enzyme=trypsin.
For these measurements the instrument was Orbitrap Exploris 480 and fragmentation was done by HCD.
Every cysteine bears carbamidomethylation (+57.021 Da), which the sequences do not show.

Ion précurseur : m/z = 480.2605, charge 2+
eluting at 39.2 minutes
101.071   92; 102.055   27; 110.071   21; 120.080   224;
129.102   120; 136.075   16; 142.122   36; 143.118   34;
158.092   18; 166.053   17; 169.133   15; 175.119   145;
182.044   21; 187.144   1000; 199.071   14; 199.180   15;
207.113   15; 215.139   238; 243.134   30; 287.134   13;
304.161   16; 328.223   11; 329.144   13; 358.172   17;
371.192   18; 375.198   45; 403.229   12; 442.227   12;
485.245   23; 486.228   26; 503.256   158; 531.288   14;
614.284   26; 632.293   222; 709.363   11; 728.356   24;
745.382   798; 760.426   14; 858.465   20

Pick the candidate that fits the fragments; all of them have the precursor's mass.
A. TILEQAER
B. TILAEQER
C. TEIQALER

Final answer: A, TILEQAER.

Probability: 0.99
Explained peaks:
175.119: y1
304.161: y2
375.198: y3
503.256: y4
632.293: y5
745.382: y6
858.465: y7
215.139: b2
328.223: b3
158.092: y1-NH3
287.134: y2-NH3
358.172: y3-NH3
485.245: y4-H2O
486.228: y4-NH3
614.284: y5-H2O
728.356: y6-NH3
187.144: a2
243.134: internal LE
329.144: internal EQA
371.192: internal LEQ
442.227: internal LEQA
101.071: immonium Q
102.055: immonium E